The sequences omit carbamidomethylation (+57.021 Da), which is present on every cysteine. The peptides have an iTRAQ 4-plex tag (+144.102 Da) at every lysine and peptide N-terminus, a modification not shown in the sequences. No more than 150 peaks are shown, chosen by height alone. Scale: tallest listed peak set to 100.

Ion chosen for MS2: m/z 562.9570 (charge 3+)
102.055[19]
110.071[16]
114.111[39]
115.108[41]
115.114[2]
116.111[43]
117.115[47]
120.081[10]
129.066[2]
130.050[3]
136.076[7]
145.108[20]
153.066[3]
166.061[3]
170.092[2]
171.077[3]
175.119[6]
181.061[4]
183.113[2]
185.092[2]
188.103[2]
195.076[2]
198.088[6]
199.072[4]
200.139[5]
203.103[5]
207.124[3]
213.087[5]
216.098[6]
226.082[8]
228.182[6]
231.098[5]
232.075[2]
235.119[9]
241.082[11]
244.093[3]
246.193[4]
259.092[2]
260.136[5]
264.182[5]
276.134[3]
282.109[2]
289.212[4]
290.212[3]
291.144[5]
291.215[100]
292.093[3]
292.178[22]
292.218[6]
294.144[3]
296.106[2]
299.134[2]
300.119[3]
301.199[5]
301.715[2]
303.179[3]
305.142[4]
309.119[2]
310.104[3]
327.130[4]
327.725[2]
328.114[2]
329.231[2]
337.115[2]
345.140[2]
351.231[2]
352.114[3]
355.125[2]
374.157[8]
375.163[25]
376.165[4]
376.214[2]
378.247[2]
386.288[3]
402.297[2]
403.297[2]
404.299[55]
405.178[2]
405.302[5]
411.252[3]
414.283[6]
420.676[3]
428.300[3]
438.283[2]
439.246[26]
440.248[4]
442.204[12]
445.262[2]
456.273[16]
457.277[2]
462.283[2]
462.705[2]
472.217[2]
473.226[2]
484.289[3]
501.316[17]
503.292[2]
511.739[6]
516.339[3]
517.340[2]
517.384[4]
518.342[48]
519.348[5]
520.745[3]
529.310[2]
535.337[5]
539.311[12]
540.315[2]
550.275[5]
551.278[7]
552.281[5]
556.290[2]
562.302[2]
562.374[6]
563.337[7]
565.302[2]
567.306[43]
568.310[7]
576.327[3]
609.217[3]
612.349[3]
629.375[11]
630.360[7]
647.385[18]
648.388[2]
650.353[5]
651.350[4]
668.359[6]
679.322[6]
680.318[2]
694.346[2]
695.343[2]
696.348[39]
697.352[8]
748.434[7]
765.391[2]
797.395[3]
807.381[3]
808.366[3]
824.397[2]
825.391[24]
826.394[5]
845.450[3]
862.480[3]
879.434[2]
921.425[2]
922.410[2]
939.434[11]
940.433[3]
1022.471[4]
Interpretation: FFQEENTENLK 0.99
Modified residues: only the fixed ones
Chemical formula: C70[13C]6H115N17[15N]2O24
Calculated mass: 1685.8504 Da
Precursor error: -0.7 ppm
Intensity explained: 70%
Bonds covered: 10 of 10
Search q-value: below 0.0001
Protein: 26S proteasome non-ATPase regulatory subunit 12 (Psmd12, Q9D8W5)
Species: Mus musculus
Neutral mass: 1685.849 Da
Peak identities:
291.22 y1
404.30 y2
518.34 y3
647.39 y4
748.43 y5
862.48 y6
292.18 b1
439.25 b2
567.31 b3
696.35 b4
825.39 b5
939.43 b6
386.29 y2-H2O
501.32 y3-NH3
629.38 y4-H2O
630.36 y4-NH3
845.45 y6-NH3
550.28 b3-NH3
679.32 b4-NH3
807.38 b5-H2O
808.37 b5-NH3
921.43 b6-H2O
922.41 b6-NH3
1022.47 b7-H2O
264.18 a1
411.25 a2
539.31 a3
797.40 a5
188.10 int. NT-CO
198.09 int. NT-H2O
203.10 int. TE-CO
213.09 int. TE-H2O
216.10 int. NT
226.08 int. EN-H2O
231.10 int. TE
241.08 int. EE-H2O
244.09 int. EN
259.09 int. EE
276.13 int. FQ
327.13 int. ENT-H2O
345.14 int. ENT
405.18 int. FQE
102.06 immonium E
120.08 immonium F
145.11 whole tag
114.11 reporter
115.11 reporter
115.11 reporter
116.11 reporter
117.12 reporter
292.22 y1 isotope
405.30 y2 isotope
440.25 b2 isotope
519.35 y3 isotope
540.32 a3 isotope
568.31 b3 isotope
648.39 y4 isotope
697.35 b4 isotope
826.39 b5 isotope
940.43 b6 isotope

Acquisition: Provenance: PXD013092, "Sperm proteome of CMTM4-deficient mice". Sample origin: Mus musculus. Experimental condition: material: sperm; itraq mix: Cmtm4 knockout and wild type. Protein cleavage by trypsin. For these measurements the instrument was Q Exactive.